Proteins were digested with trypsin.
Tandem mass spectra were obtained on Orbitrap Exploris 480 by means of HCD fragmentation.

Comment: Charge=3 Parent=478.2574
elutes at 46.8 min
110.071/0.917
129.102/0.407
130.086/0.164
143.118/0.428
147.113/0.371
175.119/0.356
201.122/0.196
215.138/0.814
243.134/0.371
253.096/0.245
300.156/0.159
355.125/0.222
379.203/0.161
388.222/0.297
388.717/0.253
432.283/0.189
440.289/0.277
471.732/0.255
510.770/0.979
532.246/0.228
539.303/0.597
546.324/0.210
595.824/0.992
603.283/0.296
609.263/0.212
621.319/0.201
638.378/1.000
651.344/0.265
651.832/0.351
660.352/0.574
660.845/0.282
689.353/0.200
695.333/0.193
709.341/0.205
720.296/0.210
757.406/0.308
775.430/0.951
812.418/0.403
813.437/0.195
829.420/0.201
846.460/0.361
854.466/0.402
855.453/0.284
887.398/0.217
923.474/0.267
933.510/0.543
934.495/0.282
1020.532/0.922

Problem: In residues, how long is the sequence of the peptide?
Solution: Residues: 13.

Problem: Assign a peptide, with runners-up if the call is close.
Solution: LEGISSAHVNHLR
Certainty: probable

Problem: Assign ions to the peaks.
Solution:
  110.071 H immonium
  175.119 y1
  201.122 int IS
  215.138 a2
  243.134 b2
  300.156 b3
  388.222 y6 2+
  510.770 y9 2+
  539.303 y4
  595.824 y11 2+
  621.319 b12-NH3 2+
  638.378 y5
  651.344 y12-H2O 2+
  651.832 y12-NH3 2+
  660.352 y12 2+
  775.430 y6
  846.460 y7
  933.510 y8
  1020.532 y9